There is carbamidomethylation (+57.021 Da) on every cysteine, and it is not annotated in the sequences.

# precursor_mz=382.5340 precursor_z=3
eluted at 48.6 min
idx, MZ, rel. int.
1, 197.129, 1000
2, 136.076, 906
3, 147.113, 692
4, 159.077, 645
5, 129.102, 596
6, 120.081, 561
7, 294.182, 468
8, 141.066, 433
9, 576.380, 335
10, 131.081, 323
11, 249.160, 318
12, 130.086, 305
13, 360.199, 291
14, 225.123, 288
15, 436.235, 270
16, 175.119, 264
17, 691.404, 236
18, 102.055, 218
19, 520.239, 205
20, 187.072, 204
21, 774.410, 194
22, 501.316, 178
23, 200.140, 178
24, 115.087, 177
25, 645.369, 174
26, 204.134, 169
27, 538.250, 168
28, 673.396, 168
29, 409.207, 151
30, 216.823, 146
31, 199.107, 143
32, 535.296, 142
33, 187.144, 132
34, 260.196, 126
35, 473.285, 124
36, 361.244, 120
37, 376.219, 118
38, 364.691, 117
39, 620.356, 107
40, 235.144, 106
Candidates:
- YRPWGGPGAGK (prob. 0.60)
Neutral mass: 1144.580 Da
Peak annotations: 129.10 = y1-H2O; 130.09 = y1-NH3; 136.08 = immonium Y; 147.11 = y1; 204.13 = y2

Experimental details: The sample derives from Homo sapiens. Sample conditions: material: brain tissue; clinical group: idiopathic Parkinson's disease. Digestion protease: trypsin. MS/MS on Q Exactive HF, fragmentation by HCD.